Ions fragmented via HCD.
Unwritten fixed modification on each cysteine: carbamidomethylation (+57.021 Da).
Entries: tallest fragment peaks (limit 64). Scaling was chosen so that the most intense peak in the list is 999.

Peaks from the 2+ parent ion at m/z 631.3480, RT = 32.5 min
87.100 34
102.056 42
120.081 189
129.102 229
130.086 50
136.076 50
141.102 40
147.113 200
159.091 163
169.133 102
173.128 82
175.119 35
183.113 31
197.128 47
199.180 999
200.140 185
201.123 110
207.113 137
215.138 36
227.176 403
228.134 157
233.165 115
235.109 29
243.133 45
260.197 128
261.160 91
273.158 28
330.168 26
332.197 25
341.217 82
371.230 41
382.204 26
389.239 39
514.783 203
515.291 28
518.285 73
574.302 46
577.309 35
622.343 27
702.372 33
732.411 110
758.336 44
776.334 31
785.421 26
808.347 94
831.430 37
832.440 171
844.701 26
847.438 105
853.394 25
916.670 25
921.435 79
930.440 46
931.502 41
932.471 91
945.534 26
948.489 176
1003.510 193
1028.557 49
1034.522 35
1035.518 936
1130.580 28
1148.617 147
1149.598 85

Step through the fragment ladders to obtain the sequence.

The precursor sits at m/z 631.3480 with charge 2+, so the neutral mass is 1260.681 Da.

y series, reading in from the C-terminus, initial value water plus a proton (19.018):
y1 147.113: +128.095 = K
y2 260.197: +113.084 = L/I
y3 389.239: +129.042 = E
y4 518.285: +129.046 = E
y6 732.411: +214.126 = perhaps L/I + T (order unknown)
y7 847.438: +115.027 = D
y8 948.489: +101.051 = T
y9 1035.518: +87.029 = S
Between the last y ion and the whole peptide (MH+): 226.17 = a mass that would fit L/I + L/I

Sequence with mass gaps: [226.17]STD[214.126]EELK. Mass does not tell L from I, so L stands for either.

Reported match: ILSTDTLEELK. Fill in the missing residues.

Gap 226.17 -> IL (226.168)
Gap 214.126 -> TL (214.132)
Total: 1260.681 Da calculated, 1260.681 Da from the precursor.

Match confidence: 99%
Annotation: E immonium = 102.06 | y1-18 = 129.10 | y1-17 = 130.09 | y1 = 147.11 | int LS-28 = 173.13 | int LS-18 = 183.11 | int TL-18 = 197.13 | a2 = 199.18 | int LS = 201.12 | int TL = 215.14 | b2 = 227.18 | int LE = 243.13 | y2 = 260.20 | int DTL = 330.17 | y3-18 = 371.23 | y3 = 389.24 | y4 = 518.29 | prec-18^2 = 622.34 | y6 = 732.41 | y7 = 847.44 | y8 = 948.49 | y9 = 1035.52